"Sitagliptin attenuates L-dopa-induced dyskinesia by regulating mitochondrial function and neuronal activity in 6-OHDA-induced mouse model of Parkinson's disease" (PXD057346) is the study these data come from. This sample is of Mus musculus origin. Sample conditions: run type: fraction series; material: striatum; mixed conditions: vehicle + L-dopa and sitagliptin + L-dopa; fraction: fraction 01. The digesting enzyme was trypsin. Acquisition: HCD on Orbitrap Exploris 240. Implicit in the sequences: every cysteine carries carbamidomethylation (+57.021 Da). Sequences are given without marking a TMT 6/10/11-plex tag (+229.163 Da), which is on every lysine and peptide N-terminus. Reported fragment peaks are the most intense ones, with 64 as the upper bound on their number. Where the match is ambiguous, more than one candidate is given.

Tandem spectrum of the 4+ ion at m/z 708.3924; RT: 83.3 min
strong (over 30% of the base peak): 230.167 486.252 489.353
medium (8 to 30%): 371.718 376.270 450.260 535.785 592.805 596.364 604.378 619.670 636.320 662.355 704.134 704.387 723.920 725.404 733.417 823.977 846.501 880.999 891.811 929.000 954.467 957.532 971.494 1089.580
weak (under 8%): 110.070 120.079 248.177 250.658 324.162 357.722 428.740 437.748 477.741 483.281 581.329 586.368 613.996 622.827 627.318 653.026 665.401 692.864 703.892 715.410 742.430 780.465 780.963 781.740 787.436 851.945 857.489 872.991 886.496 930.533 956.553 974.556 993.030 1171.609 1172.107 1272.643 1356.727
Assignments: 376.270 = y1, 489.353 = y2, 604.378 = y3, 733.417 = y4, 846.501 = y5, 974.556 = y6, 1089.580 = y7, 723.920 = y8++, 780.465 = y9++, 823.977 = y10++, 880.999 = y11++, 930.533 = y12++, 250.658 = b2++, 742.430 = b4, 371.718 = b4++, 428.740 = b5++, 971.494 = b6, 486.252 = b6++, 535.785 = b7++, 592.805 = b8++, 636.320 = b9++, 692.864 = b10++, 581.329 = b11+++, 929.000 = b12++, 619.670 = b12+++, 993.030 = b13++, 662.355 = b13+++, 1171.609 = b16++, 586.368 = y3-H2O, 715.410 = y4-H2O, 956.553 = y6-H2O, 957.532 = y6-NH3, 483.281 = b2-NH3, 596.364 = b3-NH3, 725.404 = b4-NH3, 954.467 = b6-NH3, 477.741 = b6-NH3++, 627.318 = b9-H2O++, 703.892 = p-H2O++++, 704.134 = p-NH3++++, 230.167 = cleaved tag, 704.387 = p-NH3++++ isotope, 780.963 = y9++ isotope, 1172.107 = b16++ isotope
Best candidate: RNLENDVNSLKDQLEDLK
Confidence in the match: firm
Chemical formula: C113[13C]12H211N30[15N]3O40
Calculated mass: 2829.5805 Da
Precursor mass error: -14.1 ppm
Bonds covered: 15 of 17
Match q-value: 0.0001
Protein: Rho-associated protein kinase 2 (Rock2, P70336)